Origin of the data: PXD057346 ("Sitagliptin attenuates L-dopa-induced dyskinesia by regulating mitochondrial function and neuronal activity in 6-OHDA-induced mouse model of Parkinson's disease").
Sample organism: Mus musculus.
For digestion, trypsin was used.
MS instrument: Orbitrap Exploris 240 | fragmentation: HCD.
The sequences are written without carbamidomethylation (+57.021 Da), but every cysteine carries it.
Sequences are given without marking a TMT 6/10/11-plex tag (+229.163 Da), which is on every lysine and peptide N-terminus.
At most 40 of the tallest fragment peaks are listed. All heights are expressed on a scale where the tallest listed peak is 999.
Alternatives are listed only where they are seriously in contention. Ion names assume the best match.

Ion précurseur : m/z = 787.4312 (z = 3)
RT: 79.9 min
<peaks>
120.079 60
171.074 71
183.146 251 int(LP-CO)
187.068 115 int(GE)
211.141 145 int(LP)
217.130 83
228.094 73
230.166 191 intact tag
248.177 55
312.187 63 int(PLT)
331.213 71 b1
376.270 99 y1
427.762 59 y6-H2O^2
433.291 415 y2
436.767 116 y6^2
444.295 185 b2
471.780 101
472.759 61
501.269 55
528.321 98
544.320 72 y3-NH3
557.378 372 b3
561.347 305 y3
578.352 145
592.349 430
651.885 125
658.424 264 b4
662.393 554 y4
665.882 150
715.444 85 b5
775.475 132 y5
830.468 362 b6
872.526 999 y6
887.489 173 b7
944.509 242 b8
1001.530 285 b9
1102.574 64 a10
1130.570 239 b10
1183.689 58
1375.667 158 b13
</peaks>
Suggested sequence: TLLTGDGGGESTGLPLTQGK (secure, 99%)
Monoisotopic mass: 2359.3000 Da; Mass error: -12.0 ppm; Share of listed intensity explained: 79%; Backbone bonds with an ion: 17 of 19; Taxon: Mus musculus; Precursor neutral mass: 2359.272 Da; Order not fixed by the main ion series: S11-G13